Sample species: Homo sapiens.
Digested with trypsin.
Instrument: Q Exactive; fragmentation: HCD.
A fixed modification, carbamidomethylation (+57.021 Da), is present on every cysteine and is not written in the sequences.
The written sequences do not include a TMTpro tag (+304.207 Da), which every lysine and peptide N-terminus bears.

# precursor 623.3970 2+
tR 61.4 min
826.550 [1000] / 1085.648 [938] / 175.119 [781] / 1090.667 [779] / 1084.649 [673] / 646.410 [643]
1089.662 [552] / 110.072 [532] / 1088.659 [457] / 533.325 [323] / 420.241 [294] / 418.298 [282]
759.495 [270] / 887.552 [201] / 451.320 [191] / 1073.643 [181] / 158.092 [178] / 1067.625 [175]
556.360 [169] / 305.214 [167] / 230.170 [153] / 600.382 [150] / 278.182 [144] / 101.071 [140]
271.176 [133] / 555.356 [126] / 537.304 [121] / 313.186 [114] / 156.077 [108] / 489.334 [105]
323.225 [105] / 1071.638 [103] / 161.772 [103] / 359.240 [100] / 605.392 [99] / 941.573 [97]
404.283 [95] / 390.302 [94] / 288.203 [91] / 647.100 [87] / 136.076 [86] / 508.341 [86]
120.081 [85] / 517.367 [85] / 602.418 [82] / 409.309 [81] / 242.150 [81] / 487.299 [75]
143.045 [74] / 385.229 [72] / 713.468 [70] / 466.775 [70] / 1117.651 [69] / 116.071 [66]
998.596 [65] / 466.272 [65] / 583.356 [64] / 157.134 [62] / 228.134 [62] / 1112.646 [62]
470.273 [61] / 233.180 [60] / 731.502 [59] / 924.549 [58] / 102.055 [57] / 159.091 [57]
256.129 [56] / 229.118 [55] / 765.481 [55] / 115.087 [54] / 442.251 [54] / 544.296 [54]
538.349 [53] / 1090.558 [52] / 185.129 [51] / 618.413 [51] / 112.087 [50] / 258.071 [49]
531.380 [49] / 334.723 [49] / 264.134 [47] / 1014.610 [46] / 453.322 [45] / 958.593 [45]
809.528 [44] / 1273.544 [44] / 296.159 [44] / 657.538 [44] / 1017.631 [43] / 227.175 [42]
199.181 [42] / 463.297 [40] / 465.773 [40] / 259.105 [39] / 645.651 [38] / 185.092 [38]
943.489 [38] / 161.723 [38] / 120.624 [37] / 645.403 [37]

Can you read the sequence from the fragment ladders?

The precursor ion (m/z 623.3970, charge 2+) has a neutral mass of 1244.779 Da.

y series (read from the C-terminus; start 19.018, water plus a proton):
y1 175.119: +156.101 = R
y2 288.203: +113.084 = L/I
y3 359.240: +71.037 = A
y4 487.299: +128.059 = Q
y5 600.382: +113.083 = L/I
y6 713.468: +113.086 = L/I
y7 826.550: +113.082 = L/I
Taking the last y ion from MH+ leaves 419.24 = D with the terminal +304.21

b series | from N-terminus | start H+ (1.007):
b1 420.241: +419.234 = D with the terminal +304.21
b2 533.325: +113.084 = L/I
b3 646.410: +113.085 = L/I
b4 759.495: +113.085 = L/I
b5 887.552: +128.057 = Q
b6 958.593: +71.041 = A
MH+ - H2O - last b ion: 269.18 = possibly L/I + R

It matches DLLLQALR, which is 1244.778 Da by calculation. Caveat: nothing in these steps tells L from I.

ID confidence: almost certain, 99%
Peak labels:
101.071  Imm-Q
112.087  Imm-R-NH3
158.092  y_1-NH3
175.119  y_1
271.176  y_2-NH3
288.203  y_2
305.214  intact tag
313.186  int. LQA
359.240  y_3
420.241  b_1
470.273  y_4-NH3
487.299  y_4
533.325  b_2
583.356  y_5-NH3
600.382  y_5
618.413  a_3
646.410  b_3
713.468  y_6
731.502  a_4
759.495  b_4
809.528  y_7-NH3
826.550  y_7
887.552  b_5
958.593  b_6